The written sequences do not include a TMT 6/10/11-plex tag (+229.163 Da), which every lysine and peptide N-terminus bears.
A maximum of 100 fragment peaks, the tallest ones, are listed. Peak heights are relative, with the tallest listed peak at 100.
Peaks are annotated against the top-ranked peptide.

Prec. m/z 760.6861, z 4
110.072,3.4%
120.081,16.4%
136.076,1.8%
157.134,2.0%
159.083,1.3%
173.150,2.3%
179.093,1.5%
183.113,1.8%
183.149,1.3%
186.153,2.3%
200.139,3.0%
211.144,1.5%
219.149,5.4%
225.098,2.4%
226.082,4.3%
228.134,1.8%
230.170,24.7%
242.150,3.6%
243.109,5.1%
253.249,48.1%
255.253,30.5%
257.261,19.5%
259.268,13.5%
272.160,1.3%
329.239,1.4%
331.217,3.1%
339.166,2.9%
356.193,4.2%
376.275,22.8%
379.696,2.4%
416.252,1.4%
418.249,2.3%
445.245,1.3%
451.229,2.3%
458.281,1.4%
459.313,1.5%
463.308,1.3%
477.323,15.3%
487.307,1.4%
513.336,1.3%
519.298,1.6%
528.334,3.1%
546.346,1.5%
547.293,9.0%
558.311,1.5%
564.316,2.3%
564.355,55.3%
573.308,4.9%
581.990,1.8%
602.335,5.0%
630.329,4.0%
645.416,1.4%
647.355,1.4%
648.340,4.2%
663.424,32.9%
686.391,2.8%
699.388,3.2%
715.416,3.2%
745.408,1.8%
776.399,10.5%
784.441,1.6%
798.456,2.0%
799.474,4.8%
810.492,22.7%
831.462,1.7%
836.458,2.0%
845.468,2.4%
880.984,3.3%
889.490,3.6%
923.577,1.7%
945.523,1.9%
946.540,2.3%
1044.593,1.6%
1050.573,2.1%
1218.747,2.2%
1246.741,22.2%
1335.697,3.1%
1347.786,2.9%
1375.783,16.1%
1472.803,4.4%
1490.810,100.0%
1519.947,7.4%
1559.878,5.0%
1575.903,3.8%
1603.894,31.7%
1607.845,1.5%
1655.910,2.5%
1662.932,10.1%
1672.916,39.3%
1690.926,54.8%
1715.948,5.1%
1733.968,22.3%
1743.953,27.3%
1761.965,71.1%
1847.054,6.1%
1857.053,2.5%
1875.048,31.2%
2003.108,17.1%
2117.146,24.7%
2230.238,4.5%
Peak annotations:
376.275,y(1) +K
477.323,y(2) +T
564.355,y(3) +S
663.424,y(4) +V
810.492,y(5) +F
923.577,y(6) +L
331.217,b(1) +T
418.249,b(2) +S
547.293,b(3) +E
648.340,b(4) +T
776.399,b(5) +Q
889.490,b(6) +I
1246.741,b(7) +K
1375.783,b(8) +E
1490.810,b(9) +D
1603.894,b(10) +L
1690.926,b(11) +S
1761.965,b(12) +A
1875.048,b(13) +L
2003.108,b(14) +Q
2117.146,b(15) +N
2230.238,b(16) +L
459.313,y(2)-H2O
546.346,y(3)-H2O
645.416,y(4)-H2O
630.329,b(4)-H2O
1472.803,b(9)-H2O
1672.916,b(11)-H2O
1743.953,b(12)-H2O
1857.053,b(13)-H2O
1050.573,b(15)-NH3²⁺
519.298,a(3)
1218.747,a(7)
1347.786,a(8)
1575.903,a(10)
1662.932,a(11)
1733.968,a(12)
1847.054,a(13)
200.139,internal NL-CO
228.134,internal NL
242.150,internal QI
243.109,internal QN
272.160,internal LSA
356.193,internal LQN
487.307,internal KE
602.335,internal KED
715.416,internal IKED
120.081,imm F
230.170,cleaved tag
Top hit: TSETQIKEDLSALQNLFVSTK
How sure: secure
Modified residues: only the fixed ones; Elemental formula: C126[13C]12H230N29[15N]3O43; Theoretical neutral mass: 3038.7108 Da; Backbone bonds with an ion: 20 of 20; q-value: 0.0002; Taxon: Pisum sativum; Observed mass: 3038.715 Da; Stretches of unproven order: none

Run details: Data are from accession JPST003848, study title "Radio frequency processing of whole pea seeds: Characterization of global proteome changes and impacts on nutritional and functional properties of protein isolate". Organism: Lathyrus oleraceus subsp. oleraceus. The sample: material: seed protein isolate. Peptides were produced with trypsin as the protease. The data come from Q Exactive.